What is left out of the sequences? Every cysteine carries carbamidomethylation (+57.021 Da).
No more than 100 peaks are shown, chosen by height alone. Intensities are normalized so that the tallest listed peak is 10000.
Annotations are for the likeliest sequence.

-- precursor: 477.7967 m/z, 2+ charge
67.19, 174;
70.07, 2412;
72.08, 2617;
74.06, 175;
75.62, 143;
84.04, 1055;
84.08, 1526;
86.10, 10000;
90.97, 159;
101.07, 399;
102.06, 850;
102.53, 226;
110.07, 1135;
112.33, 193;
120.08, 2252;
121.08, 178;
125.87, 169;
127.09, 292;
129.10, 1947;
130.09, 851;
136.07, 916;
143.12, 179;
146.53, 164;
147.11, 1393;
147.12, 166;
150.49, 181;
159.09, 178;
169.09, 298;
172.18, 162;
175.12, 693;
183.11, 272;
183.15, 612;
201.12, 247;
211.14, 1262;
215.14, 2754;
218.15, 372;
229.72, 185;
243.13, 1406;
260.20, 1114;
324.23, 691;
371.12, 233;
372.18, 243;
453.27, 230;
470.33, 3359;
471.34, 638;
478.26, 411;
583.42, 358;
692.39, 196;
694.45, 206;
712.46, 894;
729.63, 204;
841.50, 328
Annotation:
immonium P 70.07
immonium E-H2O 84.04
immonium K-NH3 84.08
immonium L/I 86.10
immonium E 102.06
y1-H2O 129.10
y1-NH3 130.09
y1 147.11
internal-IP-CO 183.15
internal-IP 211.14
a2 215.14
b2 243.13
y2 260.20
internal-IPL 324.23
b3 372.18
internal-EIPL 453.27
y4 470.33
y4 isotope 471.34
y5 583.42
y6-H2O 694.45
y6 712.46
y7 841.50
Candidate sequences:
1) LEEIPLLK - firm
Calculated mass: 953.5797 Da; Mass error: -0.9 ppm; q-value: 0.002; Residues whose order the peaks leave open: P5-L6

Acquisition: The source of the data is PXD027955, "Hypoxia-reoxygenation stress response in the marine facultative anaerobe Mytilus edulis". Source species: Mytilus edulis. The sample: material: digestive gland mitochondria; extract: phosphoprotein enrichment; treatment: normoxic control. The protease used was trypsin. Measurements were performed with Q Exactive as the instrument.